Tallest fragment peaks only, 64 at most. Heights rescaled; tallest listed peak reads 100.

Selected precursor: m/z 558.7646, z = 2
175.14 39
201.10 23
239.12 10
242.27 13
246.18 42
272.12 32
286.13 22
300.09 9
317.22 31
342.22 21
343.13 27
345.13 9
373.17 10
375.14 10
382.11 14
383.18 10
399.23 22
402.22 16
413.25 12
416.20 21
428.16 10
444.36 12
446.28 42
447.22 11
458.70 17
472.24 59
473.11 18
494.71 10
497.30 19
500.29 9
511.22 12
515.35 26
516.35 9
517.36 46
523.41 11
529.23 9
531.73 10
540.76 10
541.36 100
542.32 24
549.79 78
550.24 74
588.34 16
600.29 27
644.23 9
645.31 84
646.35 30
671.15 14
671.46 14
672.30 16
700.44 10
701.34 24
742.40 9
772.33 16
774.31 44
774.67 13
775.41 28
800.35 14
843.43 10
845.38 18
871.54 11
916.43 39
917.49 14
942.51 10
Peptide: AEAAEGAAEAAR
Conf.: near certain
Monoisotopic mass: 1115.5207 Da | Precursor error: -5.4 ppm | Cleavages seen: 11 of 11 | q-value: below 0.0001 | Protein match: GB1/RHD3-type G domain-containing protein (AB1Y20_005195, A0AB34J3G4)
Labelled peaks: y1 at 175.14, b2 at 201.10, y2 at 246.18, b3 at 272.12, y3 at 317.22, b4 at 343.13, y4 at 446.28, y4 iso1 at 447.22, y10(2+) at 458.70, b5 at 472.24, b5 iso1 at 473.11, y5-17 at 500.29, b6-18 at 511.22, y5 at 517.36, y11(2+) at 523.41, b6 at 529.23, precursor-18(2+) at 549.79, y6 at 588.34, b7 at 600.29, y7 at 645.31, y7 iso1 at 646.35, b8 at 671.46, y8 at 774.31, b9 at 800.35, y9 at 845.38, b10 at 871.54, y10 at 916.43, y10 iso1 at 917.49, b11 at 942.51

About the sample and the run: Source species: Prymnesium parvum. Sample details: strain: 12B1; material: lyophilized cell pellet; extract: tryptic peptides (urea/SDS lysate). The digesting enzyme was trypsin. The instrument was Orbitrap Fusion, and the fragmentation method was CID. MS2 resolution: low (0.5 m/z tolerance).